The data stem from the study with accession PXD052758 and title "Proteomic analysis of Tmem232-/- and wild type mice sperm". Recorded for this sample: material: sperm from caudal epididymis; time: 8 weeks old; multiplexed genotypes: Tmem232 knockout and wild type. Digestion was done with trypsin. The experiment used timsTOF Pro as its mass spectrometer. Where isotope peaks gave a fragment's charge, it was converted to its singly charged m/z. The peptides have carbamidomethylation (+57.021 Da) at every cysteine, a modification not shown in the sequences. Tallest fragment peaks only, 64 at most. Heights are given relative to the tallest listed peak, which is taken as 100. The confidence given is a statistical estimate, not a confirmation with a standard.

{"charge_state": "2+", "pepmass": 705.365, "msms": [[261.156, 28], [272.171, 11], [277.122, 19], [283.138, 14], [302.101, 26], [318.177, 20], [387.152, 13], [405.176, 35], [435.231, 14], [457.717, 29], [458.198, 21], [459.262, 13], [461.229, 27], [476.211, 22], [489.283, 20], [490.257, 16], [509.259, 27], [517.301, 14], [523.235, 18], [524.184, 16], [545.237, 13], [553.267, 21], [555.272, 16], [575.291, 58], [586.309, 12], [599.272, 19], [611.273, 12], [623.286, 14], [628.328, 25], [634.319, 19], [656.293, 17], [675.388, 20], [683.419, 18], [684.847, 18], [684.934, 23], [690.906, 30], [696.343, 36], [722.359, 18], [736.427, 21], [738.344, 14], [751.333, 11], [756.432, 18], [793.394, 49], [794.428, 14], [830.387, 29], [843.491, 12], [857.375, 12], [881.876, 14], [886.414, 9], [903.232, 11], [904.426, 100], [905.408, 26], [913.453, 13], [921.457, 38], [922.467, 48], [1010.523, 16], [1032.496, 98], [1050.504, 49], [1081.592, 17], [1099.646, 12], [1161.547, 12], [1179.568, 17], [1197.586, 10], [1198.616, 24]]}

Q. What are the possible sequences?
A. VLFEQAFSFHGK [99%]

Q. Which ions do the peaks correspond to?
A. {"y8-NH3": 904.426, "y9-H2O": 1032.496, "y5": 575.291, "y7": 793.394, "y9": 1050.504, "b8": 922.467, "y8": 921.457, "internal-FEQ": 405.176, "y8^2": 461.229, "internal-FEQA": 476.211, "y6": 722.359, "y10-H2O": 1179.568, "y10": 1197.586}